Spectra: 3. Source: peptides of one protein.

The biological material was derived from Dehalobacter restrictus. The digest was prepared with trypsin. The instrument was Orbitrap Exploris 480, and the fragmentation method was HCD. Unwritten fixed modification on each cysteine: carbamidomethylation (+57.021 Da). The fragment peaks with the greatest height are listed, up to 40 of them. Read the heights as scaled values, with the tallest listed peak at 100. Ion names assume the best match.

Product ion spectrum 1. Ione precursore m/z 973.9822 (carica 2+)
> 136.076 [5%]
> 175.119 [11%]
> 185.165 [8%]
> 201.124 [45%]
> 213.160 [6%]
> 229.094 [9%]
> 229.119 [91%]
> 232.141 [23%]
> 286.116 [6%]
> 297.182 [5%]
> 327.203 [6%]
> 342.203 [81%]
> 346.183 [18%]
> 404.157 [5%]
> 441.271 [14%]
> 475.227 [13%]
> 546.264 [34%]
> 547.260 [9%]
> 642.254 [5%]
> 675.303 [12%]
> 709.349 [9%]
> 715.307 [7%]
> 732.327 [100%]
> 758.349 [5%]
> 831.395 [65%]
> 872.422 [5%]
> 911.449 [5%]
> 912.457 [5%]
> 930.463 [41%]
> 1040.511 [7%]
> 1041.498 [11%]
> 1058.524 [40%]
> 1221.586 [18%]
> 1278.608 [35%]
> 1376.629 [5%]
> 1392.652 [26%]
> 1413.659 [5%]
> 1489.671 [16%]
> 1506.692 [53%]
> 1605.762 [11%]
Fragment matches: Imm-Y at 136.08 | y1 at 175.12 | int(LV-CO) at 185.17 | a2 at 201.12 | int(LV) at 213.16 | int(NN) at 229.09 | b2 at 229.12 | y2 at 232.14 | int(NNG) at 286.12 | int(LVN) at 327.20 | b3 at 342.20 | y3 at 346.18 | b4 at 441.27 | y4 at 475.23 | y5 at 546.26 | y6 at 675.30 | b7-NH3 at 709.35 | y7-NH3 at 715.31 | y7 at 732.33 | y8 at 831.40 | b8-NH3 at 872.42 | y9-H2O at 912.46 | y9 at 930.46 | y10-H2O at 1040.51 | y10-NH3 at 1041.50 | y10 at 1058.52 | y11 at 1221.59 | y12 at 1278.61 | y13 at 1392.65 | y14-NH3 at 1489.67 | y14 at 1506.69 | y15 at 1605.76
Best hit: DILVNNGYQVVGEAENGR (0.99)

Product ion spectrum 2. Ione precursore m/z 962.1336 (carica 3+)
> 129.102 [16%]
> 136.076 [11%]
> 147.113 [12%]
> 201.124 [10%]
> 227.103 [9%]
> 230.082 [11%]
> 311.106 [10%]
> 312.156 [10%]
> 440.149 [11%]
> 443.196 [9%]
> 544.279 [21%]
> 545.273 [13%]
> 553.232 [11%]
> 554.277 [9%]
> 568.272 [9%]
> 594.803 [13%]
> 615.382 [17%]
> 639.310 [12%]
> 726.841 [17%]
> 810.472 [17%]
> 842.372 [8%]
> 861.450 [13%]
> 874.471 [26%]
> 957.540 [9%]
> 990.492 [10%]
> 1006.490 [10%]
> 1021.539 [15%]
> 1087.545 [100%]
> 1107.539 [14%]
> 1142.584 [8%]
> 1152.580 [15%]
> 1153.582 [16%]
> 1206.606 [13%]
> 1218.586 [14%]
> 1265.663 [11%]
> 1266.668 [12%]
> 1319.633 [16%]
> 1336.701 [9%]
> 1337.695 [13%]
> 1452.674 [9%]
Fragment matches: y1-H2O at 129.10 | Imm-Y at 136.08 | y1 at 147.11 | int(TV) at 201.12 | int(PE) at 227.10 | b2 at 311.11 | b3 at 440.15 | y10²⁺ at 544.28 | b9-H2O²⁺ at 545.27 | b4 at 553.23 | b9²⁺ at 554.28 | b10-H2O²⁺ at 594.80 | y6 at 615.38 | b12²⁺ at 726.84 | y8 at 861.45 | y9 at 990.49 | b8 at 1006.49 | y10 at 1087.55 | b9 at 1107.54 | b10 at 1206.61 | y11 at 1218.59 | y12 at 1319.63 | b12 at 1452.67
Best hit: YM[Oxidation]ELKPDITVMDITMPEMDGLQAVK (0.99)
Further peaks fit a co-eluting peptide: LGEGTGAALMFPM[Oxidation]VEAALK [z=2] - y8 at 874.47 | y9 at 1021.54 | y10 at 1152.58 | y11 at 1265.66 | y12 at 1336.70

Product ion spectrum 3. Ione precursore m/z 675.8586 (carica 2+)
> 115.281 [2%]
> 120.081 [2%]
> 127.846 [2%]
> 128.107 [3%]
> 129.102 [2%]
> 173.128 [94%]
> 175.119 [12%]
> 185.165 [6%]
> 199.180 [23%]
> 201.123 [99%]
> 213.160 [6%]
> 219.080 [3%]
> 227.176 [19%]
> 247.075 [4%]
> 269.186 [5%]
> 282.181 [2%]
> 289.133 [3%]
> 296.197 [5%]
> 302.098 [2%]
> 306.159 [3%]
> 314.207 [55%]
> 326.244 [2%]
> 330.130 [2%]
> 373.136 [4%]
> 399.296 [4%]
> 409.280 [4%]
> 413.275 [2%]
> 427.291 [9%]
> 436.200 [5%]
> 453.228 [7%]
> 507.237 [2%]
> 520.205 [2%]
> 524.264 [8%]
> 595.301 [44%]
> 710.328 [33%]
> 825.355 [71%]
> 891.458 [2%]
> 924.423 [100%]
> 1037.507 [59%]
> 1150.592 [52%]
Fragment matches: Imm-F at 120.08 | a2 at 173.13 | y1 at 175.12 | int(VL-CO) at 185.17 | int(LL-CO) at 199.18 | b2 at 201.12 | int(VL) at 213.16 | int(LL) at 227.18 | y2-NH3 at 289.13 | b3-H2O at 296.20 | int(DDA) at 302.10 | y2 at 306.16 | b3 at 314.21 | int(VLL) at 326.24 | int(VDD) at 330.13 | int(DDAA) at 373.14 | a4 at 399.30 | b4-H2O at 409.28 | b4 at 427.29 | y3-NH3 at 436.20 | y3 at 453.23 | y4-NH3 at 507.24 | y4 at 524.26 | y5 at 595.30 | y6 at 710.33 | y7 at 825.36 | y8 at 924.42 | y9 at 1037.51 | y10 at 1150.59
Best hit: TVLLVDDAAFMR (0.99)

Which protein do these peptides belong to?
Stage 0 sporulation protein A homolog (GQ588_11590, A0A857DIX4).

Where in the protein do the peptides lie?
TVLLVDDAAFMR (4-15), DILVNNGYQVVGEAENGR (20-37), YMELKPDITVMDITMPEMDGLQAVK (43-67).

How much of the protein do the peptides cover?
55 of 120 residues, which is 46%.